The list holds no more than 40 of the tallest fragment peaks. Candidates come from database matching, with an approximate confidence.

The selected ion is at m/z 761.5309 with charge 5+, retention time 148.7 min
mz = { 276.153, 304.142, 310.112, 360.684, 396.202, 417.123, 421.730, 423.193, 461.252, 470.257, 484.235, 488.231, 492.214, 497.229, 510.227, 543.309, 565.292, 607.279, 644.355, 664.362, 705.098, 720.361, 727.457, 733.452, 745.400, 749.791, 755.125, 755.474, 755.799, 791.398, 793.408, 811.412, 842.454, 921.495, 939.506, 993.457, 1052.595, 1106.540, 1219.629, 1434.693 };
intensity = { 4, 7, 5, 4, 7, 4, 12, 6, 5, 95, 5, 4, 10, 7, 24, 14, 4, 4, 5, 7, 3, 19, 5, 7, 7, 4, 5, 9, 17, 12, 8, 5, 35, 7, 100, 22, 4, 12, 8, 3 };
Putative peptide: GHDLSPLASDILTNTS(ph)GS(ph)MDEGDDYLPPTTPAVEK
Probability: 25%
Other possibilities: GHDLSPLASDILTNT(ph)S(ph)GSMDEGDDYLPPTTPAVEK - 10%; GHDLSPLASDILTNT(ph)SGS(ph)MDEGDDYLPPTTPAVEK - 10%; GHDLSPLASDILTNTS(ph)GSMDEGDDY(ph)LPPTTPAVEK - 10%
Peak labels for the leading candidate: 276.153 = y(2) | 543.309 = y(5) | 644.355 = y(6) | 745.400 = y(7) | 842.454 = y(8) | 421.730 = y(8)++ | 939.506 = y(9) | 470.257 = y(9)++ | 1052.595 = y(10) | 310.112 = b(3) | 423.193 = b(4) | 510.227 = b(5) | 607.279 = b(6) | 304.142 = b(6)++ | 720.361 = b(7) | 360.684 = b(7)++ | 791.398 = b(8) | 396.202 = b(8)++ | 993.457 = b(10) | 497.229 = b(10)++ | 1106.540 = b(11) | 1219.629 = b(12) | 921.495 = y(9)-H2O | 461.252 = y(9)-H2O++ | 492.214 = b(5)-H2O | 488.231 = b(10)-H2O++ | 417.123 = internal DEGD | 484.235 = internal PLASD | 565.292 = internal PPTTPA

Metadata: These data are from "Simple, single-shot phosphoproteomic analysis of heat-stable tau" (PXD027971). Species in the dataset: Macaca mulatta and Rattus norvegicus. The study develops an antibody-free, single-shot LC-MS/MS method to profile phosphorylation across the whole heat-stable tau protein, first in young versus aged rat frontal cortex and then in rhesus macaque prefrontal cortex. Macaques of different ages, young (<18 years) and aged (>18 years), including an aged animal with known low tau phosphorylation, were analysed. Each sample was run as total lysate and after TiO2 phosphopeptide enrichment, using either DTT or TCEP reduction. Protease used: trypsin. Data were collected on Q Exactive.